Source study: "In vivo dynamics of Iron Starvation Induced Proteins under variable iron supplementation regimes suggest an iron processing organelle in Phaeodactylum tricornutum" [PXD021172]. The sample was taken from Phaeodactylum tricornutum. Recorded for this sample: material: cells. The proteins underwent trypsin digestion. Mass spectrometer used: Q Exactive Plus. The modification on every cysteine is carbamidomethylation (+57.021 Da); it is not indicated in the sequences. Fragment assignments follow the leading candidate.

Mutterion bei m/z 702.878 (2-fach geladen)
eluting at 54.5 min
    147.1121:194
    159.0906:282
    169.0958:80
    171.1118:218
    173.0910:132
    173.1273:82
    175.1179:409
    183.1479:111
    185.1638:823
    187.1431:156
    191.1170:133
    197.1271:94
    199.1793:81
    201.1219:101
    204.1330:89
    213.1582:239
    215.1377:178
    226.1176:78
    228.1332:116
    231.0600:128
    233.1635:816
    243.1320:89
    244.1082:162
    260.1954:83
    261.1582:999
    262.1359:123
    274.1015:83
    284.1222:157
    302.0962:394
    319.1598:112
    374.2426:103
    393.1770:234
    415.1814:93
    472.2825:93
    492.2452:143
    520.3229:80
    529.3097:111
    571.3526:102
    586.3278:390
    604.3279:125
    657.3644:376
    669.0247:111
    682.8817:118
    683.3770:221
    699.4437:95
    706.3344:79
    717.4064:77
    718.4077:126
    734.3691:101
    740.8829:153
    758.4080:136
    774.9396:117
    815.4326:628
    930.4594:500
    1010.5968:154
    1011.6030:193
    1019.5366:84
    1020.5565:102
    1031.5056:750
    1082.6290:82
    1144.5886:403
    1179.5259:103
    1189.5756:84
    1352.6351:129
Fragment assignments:
- y1 +R, 175.12
- y4 +PLS, 472.28
- y5 +G, 529.31
- y6 +G, 586.33
- y7 +A, 657.36
- y8 +T, 758.41
- y9 +G, 815.43
- y10 +D, 930.46
- y11 +T, 1031.51
- y12 +L, 1144.59
- b2 +LF, 261.16
- b3 +L, 374.24
- a2, 233.16
- TA internal, 173.09
- LS-CO internal, 173.13
- LT-CO internal, 187.14
- LT-H2O internal, 197.13
- LS internal, 201.12
- LT internal, 215.14
- TDG internal, 274.10
Likeliest peptide: LFLTDGTAGGPLSR (0.99)
Modified residues: none
Matched intensity: 50%
Bonds covered: 10 of 13
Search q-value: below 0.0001
Source protein: NADH:ubiquinone oxidoreductase intermediate-associated protein 30 domain-containing protein (PTTT1_LOCUS7131, A0A8J9S0T5)
Residues: 102-115
Species: Phaeodactylum tricornutum
Measured neutral mass: 1403.741 Da